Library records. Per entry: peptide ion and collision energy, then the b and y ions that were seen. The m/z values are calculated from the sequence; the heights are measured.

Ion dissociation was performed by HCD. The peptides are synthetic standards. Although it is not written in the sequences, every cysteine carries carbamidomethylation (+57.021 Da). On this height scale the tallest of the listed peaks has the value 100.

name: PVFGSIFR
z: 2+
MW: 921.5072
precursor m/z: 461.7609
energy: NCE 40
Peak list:
mz=175.119, i=25, label=y_1
mz=197.128, i=29, label=b_2
mz=322.187, i=6, label=y_2
mz=344.197, i=1, label=b_3
mz=401.218, i=1, label=b_4
mz=435.271, i=3, label=y_3
mz=488.250, i=1, label=b_5
mz=522.303, i=5, label=y_4
mz=579.325, i=32, label=y_5
mz=726.393, i=100, label=y_6
mz=825.462, i=31, label=y_7
//

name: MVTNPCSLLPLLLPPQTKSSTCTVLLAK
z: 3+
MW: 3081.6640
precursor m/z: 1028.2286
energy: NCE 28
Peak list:
mz=147.113, i=8, label=y_1
mz=218.150, i=14, label=y_2
mz=231.116, i=47, label=b_2
mz=331.234, i=11, label=y_3
mz=332.164, i=25, label=b_3
mz=444.318, i=15, label=y_4
mz=446.207, i=12, label=b_4
mz=767.419, i=7, label=y_14++
mz=815.945, i=100, label=y_15++
mz=872.487, i=15, label=y_16++
mz=903.406, i=7, label=b_8
mz=992.544, i=10, label=y_9
mz=1016.490, i=10, label=b_9
mz=1034.098, i=62, label=y_19++
mz=1079.577, i=6, label=y_10
mz=1090.640, i=6, label=y_20++
mz=1113.543, i=4, label=b_10
mz=1308.719, i=6, label=y_12
mz=1319.240, i=8, label=y_24++
mz=1533.830, i=9, label=y_14
mz=1630.883, i=50, label=y_15
//

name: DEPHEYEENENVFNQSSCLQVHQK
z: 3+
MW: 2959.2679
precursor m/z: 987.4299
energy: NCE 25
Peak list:
mz=412.230, i=68, label=y_3
mz=479.188, i=17, label=b_4
mz=511.299, i=16, label=y_4
mz=543.772, i=11, label=y_9++
mz=608.231, i=23, label=b_5
mz=636.736, i=19, label=b_10++
mz=639.357, i=16, label=y_5
mz=664.822, i=40, label=y_11++
mz=693.758, i=87, label=b_11++
mz=738.357, i=72, label=y_12++
mz=743.292, i=88, label=b_12++
mz=771.294, i=16, label=b_6
mz=937.877, i=47, label=b_15++
mz=999.504, i=55, label=y_8
mz=1086.536, i=100, label=y_9
mz=1095.498, i=24, label=y_18++
mz=1177.029, i=67, label=y_19++
mz=1214.595, i=16, label=y_10
mz=1225.495, i=22, label=b_20++
mz=1241.551, i=53, label=y_20++
mz=1275.030, i=14, label=b_21++
mz=1328.638, i=47, label=y_11
mz=1343.559, i=16, label=b_22++
mz=1386.508, i=25, label=b_11
mz=1407.589, i=23, label=b_23++
mz=1475.706, i=45, label=y_12
mz=1485.576, i=56, label=b_12
//